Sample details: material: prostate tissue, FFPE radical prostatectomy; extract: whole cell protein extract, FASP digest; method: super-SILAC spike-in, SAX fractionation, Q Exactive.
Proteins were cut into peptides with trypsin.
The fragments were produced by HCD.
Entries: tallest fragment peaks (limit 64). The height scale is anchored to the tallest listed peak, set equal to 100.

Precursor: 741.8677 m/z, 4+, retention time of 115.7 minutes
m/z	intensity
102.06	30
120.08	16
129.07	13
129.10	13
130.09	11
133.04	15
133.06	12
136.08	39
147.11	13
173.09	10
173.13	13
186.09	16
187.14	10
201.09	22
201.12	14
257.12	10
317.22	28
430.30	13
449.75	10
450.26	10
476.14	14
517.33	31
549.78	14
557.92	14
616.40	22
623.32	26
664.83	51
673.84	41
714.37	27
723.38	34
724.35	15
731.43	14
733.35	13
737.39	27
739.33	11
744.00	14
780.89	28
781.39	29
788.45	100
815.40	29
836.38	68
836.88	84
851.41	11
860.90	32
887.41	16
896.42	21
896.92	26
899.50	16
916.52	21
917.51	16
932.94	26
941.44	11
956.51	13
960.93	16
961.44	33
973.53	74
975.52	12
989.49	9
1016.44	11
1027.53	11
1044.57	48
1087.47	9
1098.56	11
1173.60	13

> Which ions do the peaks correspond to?
147.11: y_1, 317.22: y_3, 430.30: y_4, 517.33: y_5, 616.40: y_6, 731.43: y_7, 788.45: y_8, 916.52: y_9, 973.53: y_10, 1044.57: y_11, 1173.60: y_12, 737.39: b_7, 1098.56: b_10, 549.78: b_10++, 623.32: b_11++, 673.84: b_12++, 723.38: b_13++, 780.89: b_14++, 860.90: b_15++, 896.42: b_16++, 960.93: b_17++, 129.10: y_1-H2O, 130.09: y_1-NH3, 449.75: y_9-H2O++, 956.51: y_10-NH3, 1027.53: y_11-NH3, 851.41: y_17-H2O++, 664.83: b_12-H2O++, 714.37: b_13-H2O++, 887.41: b_16-H2O++, 1016.44: b_19-NH3++, 129.07: internal-AG, 173.09: internal-AE-CO, 173.13: internal-TV-CO, 186.09: internal-GQ, 201.09: internal-AE, 201.12: internal-TV, 257.12: internal-AGQ, 476.14: internal-DC[+57.0215]AE, 102.06: imm(E), 120.08: imm(F), 133.04: imm(C(cam)), 136.08: imm(Y), 450.26: y_9-H2O++ isotope, 781.39: b_14++ isotope, 896.92: b_16++ isotope

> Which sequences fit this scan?
TGLKAHEPTYFTVDC[+57.0215]AEAGQGDVSIGIK
Estimated probability: 99%
Alternatives: none close